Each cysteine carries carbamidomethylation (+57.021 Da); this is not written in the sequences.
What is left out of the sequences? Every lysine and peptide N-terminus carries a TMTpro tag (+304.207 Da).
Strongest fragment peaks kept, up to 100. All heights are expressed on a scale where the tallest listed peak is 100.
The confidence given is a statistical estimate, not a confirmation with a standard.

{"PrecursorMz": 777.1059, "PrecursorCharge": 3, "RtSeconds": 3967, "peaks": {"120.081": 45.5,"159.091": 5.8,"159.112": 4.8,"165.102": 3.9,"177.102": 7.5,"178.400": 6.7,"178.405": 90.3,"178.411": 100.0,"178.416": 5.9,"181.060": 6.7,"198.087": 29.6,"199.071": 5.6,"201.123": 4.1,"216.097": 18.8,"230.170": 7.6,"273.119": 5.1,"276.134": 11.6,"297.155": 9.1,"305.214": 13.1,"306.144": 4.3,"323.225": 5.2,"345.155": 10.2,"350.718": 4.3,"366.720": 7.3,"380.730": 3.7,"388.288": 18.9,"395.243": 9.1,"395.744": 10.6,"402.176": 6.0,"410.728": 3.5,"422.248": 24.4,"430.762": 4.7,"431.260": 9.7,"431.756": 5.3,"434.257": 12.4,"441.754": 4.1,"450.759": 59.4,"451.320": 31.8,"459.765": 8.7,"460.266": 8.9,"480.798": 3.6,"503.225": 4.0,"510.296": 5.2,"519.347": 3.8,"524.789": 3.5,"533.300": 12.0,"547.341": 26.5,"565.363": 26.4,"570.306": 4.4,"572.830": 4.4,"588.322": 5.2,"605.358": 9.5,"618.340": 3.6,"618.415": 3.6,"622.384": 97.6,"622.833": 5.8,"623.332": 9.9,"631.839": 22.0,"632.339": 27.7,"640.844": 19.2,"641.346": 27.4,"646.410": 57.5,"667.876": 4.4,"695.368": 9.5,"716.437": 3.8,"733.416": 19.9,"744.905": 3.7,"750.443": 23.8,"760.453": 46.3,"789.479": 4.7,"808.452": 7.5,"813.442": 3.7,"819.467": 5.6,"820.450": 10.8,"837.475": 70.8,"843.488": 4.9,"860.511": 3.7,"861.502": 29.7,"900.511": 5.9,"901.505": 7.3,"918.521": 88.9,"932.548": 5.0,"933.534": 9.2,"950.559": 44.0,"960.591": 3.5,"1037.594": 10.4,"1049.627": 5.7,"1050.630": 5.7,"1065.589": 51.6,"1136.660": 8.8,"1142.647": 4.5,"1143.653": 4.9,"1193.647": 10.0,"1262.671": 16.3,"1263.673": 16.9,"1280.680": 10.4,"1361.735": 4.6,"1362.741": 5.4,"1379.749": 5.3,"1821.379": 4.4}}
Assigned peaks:
622.384 y3
918.521 b6
837.475 y5
646.410 b3
1065.589 b7
760.453 b4
120.081 imm(F)
950.559 y6
451.320 y1
861.502 b5
198.087 NT-H2O internal
547.341 b2
565.363 y2
750.443 y4
733.416 y4-NH3
216.097 NT internal
1263.673 b9-H2O M+1
1262.671 b9-H2O
305.214 tag ion
434.257 b1
276.134 FQ internal
820.450 y5-NH3
1280.680 b9
1037.594 a7
1193.647 b8
605.358 y3-NH3
933.534 y6-NH3
1136.660 y8
900.511 b6-H2O
1050.630 y7 M+1
1049.627 y7
819.467 y5-H2O
1362.741 b10-H2O M+1
1379.749 b10
273.119 NTG internal
932.548 y6-H2O
843.488 b5-H2O
1361.735 b10-H2O
306.144 TGF internal
201.123 LS internal
519.347 a2
618.415 a3
410.728 y5-NH3++
Sequence: ELVNTGFQSVLSQGNK (confidence 99%)
PTMs: only the fixed ones; Elemental formula: C90[13C]14H171N23[15N]4O32; Calculated monoisotopic mass: 2328.2935 Da; Error: +1.0 ppm; Explained intensity: 58%; Cleavages seen: 15 of 15; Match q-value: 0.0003; Protein: La-related protein 1B (LARP1B, Q659C4); Cleavage: one end was not made by the enzyme; Order not shown by the fragments: none

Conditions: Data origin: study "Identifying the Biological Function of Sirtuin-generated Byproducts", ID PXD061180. Sample source (organism): Homo sapiens. Sample conditions: strain: HCT116; material: cell lysate; extract: soluble fraction after 48-58 °C heat gradient; multiplexed treatments: water control, O-acetyl-ADP-ribose, ADP-ribose, nicotinamide, NAD, AMP (1 mM each). Enzyme: trypsin. The instrument was Orbitrap Fusion Lumos, and the fragmentation method was HCD.